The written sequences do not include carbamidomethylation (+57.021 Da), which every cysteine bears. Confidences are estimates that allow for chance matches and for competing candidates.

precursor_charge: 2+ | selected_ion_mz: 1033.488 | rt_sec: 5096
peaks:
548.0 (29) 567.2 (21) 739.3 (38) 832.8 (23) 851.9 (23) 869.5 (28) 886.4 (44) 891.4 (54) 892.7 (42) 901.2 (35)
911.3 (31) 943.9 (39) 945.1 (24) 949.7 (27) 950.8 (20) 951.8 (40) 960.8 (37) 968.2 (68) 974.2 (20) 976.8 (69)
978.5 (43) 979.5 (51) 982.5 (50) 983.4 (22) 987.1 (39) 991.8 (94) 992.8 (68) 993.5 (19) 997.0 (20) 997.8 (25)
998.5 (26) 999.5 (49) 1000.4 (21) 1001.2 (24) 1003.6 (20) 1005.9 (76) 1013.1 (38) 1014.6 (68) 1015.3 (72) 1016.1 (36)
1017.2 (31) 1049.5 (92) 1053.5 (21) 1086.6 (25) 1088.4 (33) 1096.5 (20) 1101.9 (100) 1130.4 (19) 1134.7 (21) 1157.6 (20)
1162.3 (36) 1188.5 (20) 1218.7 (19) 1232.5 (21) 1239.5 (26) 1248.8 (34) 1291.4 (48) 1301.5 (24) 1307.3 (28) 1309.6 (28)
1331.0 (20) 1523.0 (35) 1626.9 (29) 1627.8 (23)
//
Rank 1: EFGPYYFIASPYPFPDR
Est. probability: 90%
Close rivals: n/a
Formula: C103H132N20O26
Cleavages seen: 5 of 16
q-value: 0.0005
Neutral mass: 2064.961 Da
Residues whose order the peaks leave open: E1-Y6, P11-R17
Ions assigned:
1049.5 → y9+
891.4 → y7+
978.5 → y8+
739.3 → b6-H2O+
1162.3 → y10+
1088.4 → b9+
1309.6 → y11+
1157.6 → b10-H2O+

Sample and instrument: The proteins underwent trypsin digestion. The data were collected using CID fragmentation. MS2 resolution: low (0.5 m/z tolerance).